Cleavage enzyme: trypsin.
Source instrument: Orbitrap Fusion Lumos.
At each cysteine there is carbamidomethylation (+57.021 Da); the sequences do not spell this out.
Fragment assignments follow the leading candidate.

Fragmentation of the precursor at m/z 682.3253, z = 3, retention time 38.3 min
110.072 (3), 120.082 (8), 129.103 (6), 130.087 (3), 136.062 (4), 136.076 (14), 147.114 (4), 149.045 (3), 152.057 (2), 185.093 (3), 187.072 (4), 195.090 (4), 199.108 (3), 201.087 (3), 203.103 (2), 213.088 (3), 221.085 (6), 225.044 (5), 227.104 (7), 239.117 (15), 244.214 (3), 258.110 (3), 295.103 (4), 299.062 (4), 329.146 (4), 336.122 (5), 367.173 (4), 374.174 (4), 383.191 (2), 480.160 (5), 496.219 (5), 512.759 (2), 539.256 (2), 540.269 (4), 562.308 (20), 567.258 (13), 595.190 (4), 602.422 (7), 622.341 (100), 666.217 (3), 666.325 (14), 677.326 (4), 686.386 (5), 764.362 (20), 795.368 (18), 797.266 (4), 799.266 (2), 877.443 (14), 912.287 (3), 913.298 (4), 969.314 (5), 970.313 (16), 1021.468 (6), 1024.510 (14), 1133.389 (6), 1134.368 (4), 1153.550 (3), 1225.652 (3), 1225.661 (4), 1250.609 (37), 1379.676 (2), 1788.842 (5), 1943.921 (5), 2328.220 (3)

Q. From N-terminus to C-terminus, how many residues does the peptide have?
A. 17 residues long.

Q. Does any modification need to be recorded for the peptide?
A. None.

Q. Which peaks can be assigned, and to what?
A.
147.114	y1
540.269	y4
677.326	y5
764.362	y6
877.443	y7
1024.510	y8
512.759	y8²⁺
1153.550	y9
1250.609	y10
1379.676	y11
1943.921	y16
239.117	b2
367.173	b3
496.219	b4
567.258	b5
666.325	b6
795.368	b7
1021.468	b9
129.103	y1-H2O
130.087	y1-NH3
374.174	y6-NH3²⁺
1788.842	y15-H2O
539.256	a5
199.108	EP-CO internal
201.087	EA internal
227.104	EP internal
258.110	QE internal
329.146	QEA internal
110.072	imm(H)
120.082	imm(F)
136.076	imm(Y)

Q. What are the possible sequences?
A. THQEAVEPEFISHETYK
Confidence: near certain

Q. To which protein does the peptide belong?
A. Hemogen (Hemgn, Q9ERZ0), residues 355 to 371.

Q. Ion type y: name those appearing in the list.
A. y1, y4, y5, y6, y7, y8, y9, y10, y11 and y16.

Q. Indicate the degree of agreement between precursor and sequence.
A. Error +0.1 ppm vs. calculated m/z 682.3252.

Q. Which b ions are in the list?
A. b2, b3, b4, b5, b6, b7 and b9.